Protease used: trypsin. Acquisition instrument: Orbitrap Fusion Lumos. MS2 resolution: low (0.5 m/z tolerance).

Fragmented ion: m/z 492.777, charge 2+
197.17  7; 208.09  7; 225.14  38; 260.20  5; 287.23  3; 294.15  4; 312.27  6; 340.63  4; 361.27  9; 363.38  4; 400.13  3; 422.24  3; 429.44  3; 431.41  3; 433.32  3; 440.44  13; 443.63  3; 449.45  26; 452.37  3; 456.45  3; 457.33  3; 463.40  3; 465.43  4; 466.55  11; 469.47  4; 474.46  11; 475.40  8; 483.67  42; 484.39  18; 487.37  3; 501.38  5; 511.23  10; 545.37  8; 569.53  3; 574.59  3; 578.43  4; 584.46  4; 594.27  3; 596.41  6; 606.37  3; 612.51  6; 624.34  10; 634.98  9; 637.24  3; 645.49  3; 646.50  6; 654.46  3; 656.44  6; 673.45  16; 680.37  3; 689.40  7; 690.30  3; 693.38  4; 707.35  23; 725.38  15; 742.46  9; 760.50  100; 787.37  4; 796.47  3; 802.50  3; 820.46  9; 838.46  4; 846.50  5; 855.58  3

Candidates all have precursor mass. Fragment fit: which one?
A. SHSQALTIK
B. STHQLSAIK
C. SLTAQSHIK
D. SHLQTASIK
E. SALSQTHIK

The answer is A. In terms of matched b and y ions, the counts are 15 for A, 7 for B, 8 for C, 8 for D and 6 for E.

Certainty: 0.99
Peak labels:
ion	m/z
y(2) +IK	260.20
y(3) +T	361.27
y(4) +L	474.46
y(5) +A	545.37
y(6) +Q	673.45
y(7) +S	760.50
y(8)++ +H	449.45
b(2) +SH	225.14
b(3) +S	312.27
b(5) +QA	511.23
b(6) +L	624.34
b(7) +T	725.38
b(8) +I	838.46
y(4)-NH3	457.33
y(6)-NH3	656.44
y(7)-H2O	742.46
y(8)-H2O++	440.44
b(3)-H2O	294.15
b(4)-H2O	422.24
b(6)-H2O	606.37
b(7)-H2O	707.35
b(8)-H2O	820.46
a(2)	197.17
precursor-H2O++	483.67